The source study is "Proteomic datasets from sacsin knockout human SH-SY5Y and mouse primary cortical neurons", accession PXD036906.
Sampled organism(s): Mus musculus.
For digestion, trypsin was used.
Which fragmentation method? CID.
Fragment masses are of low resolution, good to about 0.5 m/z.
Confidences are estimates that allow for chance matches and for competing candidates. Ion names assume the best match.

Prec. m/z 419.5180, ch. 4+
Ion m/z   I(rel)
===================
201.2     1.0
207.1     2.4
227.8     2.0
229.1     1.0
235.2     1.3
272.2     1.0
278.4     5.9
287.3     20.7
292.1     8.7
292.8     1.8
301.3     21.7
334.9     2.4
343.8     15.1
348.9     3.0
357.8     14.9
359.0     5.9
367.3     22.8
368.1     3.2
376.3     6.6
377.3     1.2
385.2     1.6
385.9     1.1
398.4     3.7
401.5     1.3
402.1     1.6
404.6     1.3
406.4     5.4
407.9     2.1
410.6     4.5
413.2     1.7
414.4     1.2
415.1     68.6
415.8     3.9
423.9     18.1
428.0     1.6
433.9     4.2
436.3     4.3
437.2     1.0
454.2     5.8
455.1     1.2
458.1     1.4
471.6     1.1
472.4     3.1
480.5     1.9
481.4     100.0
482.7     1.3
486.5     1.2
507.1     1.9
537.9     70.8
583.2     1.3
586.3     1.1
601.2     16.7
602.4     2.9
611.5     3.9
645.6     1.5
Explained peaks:
- y1 +K(tmt), 376.3
- y3^2 +LK(tmt), 423.9
- y4^2 +D, 481.4
- y5^2 +I, 537.9
- y6^2 +F, 611.5
- b1 +(tmt)-H, 367.3
- b2 +S, 454.2
- b2^2, 227.8
- b3 +F, 601.2
- b3^2, 301.3
- b4^2 +I, 357.8
- b2-H2O, 436.3
- y1 13C, 377.3
- b2-H2O 13C, 437.2
- b2 13C, 455.1
- b3 13C, 602.4
Potential peptides:
- (tmt)-HSFIDLK(tmt)K(tmt), probability 99%
Modifications: a TMT 6/10/11-plex tag on the N-terminus, a TMT 6/10/11-plex tag on K7 and a TMT 6/10/11-plex tag on K8
Formula: C70[13C]12H134N15[15N]3O18
Bonds covered: 6 of 7
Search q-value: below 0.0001
Residues the ladder does not order: L6-K7